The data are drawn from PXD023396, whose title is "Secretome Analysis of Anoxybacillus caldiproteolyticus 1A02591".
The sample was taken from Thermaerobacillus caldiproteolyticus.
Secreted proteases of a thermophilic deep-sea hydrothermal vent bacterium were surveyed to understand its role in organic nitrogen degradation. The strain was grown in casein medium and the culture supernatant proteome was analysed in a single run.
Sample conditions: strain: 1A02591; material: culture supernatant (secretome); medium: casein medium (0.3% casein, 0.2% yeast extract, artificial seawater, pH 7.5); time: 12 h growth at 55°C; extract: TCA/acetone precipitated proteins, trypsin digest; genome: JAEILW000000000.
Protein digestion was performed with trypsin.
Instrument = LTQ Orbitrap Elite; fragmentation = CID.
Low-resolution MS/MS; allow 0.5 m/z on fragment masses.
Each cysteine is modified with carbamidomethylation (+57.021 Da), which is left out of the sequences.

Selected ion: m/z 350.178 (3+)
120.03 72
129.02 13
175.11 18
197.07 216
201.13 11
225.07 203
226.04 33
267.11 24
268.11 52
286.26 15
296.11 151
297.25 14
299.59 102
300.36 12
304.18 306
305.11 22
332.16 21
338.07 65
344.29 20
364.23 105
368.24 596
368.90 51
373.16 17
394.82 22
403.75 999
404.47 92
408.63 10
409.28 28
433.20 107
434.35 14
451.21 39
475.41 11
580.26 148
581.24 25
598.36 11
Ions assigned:
m/z 304.18: y2 +ER
m/z 368.24: y5^2+ +HFF
m/z 403.75: y6^2+ +A
m/z 394.82: y6-H2O^2+
m/z 225.07: b2-H2O
m/z 296.11: b3-H2O
m/z 364.23: b6-H2O^2+
m/z 299.59: y4^2+ or b5^2+
m/z 433.20: y3-H2O or b4-H2O
m/z 580.26: b5-H2O or y4-H2O
m/z 344.29: parent-H2O^3+
m/z 120.03: imm. F
Sequences that fit:
  EIAHFFER, 99%
Modifications: none
Monoisotopic mass: 1047.5138 Da
Backbone bonds with an ion: 3 of 7
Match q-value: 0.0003
Neutral mass: 1047.512 Da